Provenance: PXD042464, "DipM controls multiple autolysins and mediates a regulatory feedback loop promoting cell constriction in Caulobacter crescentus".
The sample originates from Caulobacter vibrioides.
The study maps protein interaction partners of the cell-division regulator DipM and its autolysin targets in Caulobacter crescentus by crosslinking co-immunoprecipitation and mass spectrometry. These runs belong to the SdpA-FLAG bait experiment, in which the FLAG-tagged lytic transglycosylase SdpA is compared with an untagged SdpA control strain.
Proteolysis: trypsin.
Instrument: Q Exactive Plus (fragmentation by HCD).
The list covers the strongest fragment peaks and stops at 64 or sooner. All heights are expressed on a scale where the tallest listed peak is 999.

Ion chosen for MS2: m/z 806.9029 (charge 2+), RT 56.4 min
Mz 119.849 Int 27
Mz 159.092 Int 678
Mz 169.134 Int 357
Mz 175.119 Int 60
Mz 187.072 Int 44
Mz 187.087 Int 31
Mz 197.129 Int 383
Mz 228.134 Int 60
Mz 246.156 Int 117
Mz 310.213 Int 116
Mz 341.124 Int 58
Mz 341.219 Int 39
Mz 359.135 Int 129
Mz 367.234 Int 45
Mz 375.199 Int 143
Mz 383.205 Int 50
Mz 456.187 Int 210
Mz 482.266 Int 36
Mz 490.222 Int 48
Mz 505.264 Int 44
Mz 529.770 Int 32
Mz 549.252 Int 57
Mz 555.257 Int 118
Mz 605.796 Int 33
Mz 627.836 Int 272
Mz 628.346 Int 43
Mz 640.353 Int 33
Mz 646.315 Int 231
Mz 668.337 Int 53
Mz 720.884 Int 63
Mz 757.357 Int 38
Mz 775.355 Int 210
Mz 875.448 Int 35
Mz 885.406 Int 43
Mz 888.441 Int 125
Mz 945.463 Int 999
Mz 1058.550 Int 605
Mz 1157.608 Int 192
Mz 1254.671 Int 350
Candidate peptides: {"GDWPVIGLEGVDEAR": 0.99}
Chemical formula: C71H109N19O24
Precursor mass error: +1.2 ppm
Matched intensity: 92%
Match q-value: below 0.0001
Protein match: Xaa-pro dipeptidyl-peptidase (CCNA_02237, A0A0H3CBJ5)
Protein positions: 375-389
Order taken from the database: G1-D2, G10-V11
Matched peaks: 175.119 (y1), 246.156 (y2), 375.199 (y3), 490.222 (y4), 646.315 (y6), 775.355 (y7), 888.441 (y8), 945.463 (y9), 1058.550 (y10), 529.770 (y10++), 1157.608 (y11), 1254.671 (y12), 627.836 (y12++), 720.884 (y13++), 359.135 (b3), 456.187 (b4), 555.257 (b5), 668.337 (b6), 757.357 (y7-H2O), 341.124 (b3-H2O), 169.134 (internal PV-CO), 187.072 (internal EG), 197.129 (internal PV), 310.213 (internal PVI), 367.234 (internal PVIG), 383.205 (internal WPV), 159.092 (imm W)